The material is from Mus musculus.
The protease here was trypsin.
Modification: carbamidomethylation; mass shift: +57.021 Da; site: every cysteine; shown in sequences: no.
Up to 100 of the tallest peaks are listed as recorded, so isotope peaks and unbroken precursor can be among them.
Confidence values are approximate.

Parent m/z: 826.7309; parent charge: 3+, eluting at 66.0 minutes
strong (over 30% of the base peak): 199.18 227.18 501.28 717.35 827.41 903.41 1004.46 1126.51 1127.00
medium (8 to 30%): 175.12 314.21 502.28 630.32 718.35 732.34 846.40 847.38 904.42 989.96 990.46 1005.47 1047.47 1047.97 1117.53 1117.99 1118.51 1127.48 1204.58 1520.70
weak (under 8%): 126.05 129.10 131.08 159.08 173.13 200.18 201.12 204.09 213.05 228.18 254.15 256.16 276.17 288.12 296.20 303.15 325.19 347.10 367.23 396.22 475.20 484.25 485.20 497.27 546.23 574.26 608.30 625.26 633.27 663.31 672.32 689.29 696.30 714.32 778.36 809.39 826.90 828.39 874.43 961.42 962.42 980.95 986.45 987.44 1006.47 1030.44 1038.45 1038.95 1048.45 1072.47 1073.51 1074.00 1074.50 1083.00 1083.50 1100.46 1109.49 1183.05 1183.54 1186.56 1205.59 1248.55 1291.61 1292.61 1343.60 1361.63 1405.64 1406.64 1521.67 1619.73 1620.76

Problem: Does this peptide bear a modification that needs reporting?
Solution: Yes, the peptide is modified: deamidation on Q5.

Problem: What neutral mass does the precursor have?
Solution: Using (m/z − 1.00728) × 3, the mass is 2477.171 Da.

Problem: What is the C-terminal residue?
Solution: R, arginine.

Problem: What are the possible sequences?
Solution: ILSAQ(+0.98)GCKVDNSSLTGESEPQTR
ID confidence: high

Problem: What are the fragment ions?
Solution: 131.08 [internal SA-CO], 159.08 [internal SA], 173.13 [internal LS-CO], 175.12 [y(1)], 199.18 [a(2)], 200.18 [a(2) iso1], 201.12 [internal LS], 227.18 [b(2)], 228.18 [b(2) iso1], 276.17 [y(2)], 288.12 [internal SAQ(+0.98)], 296.20 [b(3)-H2O], 314.21 [b(3)], 347.10 [internal Q(+0.98)GC], 367.23 [b(4)-H2O], 475.20 [internal Q(+0.98)GCK], 484.25 [y(4)-NH3], 501.28 [y(4)], 502.28 [y(4) iso1], 630.32 [y(5)], 672.32 [b(13)-H2O++], 714.32 [b(7)-NH3], 717.35 [y(6)], 718.35 [y(6) iso1], 828.39 [y(7)-H2O], 846.40 [y(7)], 874.43 [y(16)++], 903.41 [y(8)], 904.42 [y(8) iso1], 980.95 [b(19)-NH3++], 986.45 [y(9)-H2O], 987.44 [y(9)-NH3], 1004.46 [y(9)], 1005.47 [y(9) iso1], 1006.47 [y(9) iso2], 1047.47 [y(19)++], 1047.97 [y(19)++ iso1], 1074.00 [y(20)-H2O++], 1074.50 [y(20)-H2O++ iso1], 1083.00 [y(20)++], 1083.50 [y(20)++ iso1], 1117.53 [y(10)], 1117.99 [y(21)-NH3++], 1126.51 [y(21)++], 1127.00 [y(21)++ iso1], 1183.05 [y(22)++], 1183.54 [y(22)++ iso1], 1186.56 [y(11)-H2O], 1204.58 [y(11)], 1205.59 [y(11) iso1], 1291.61 [y(12)], 1292.61 [y(12) iso1], 1361.63 [b(13)], 1405.64 [y(13)], 1406.64 [y(13) iso1]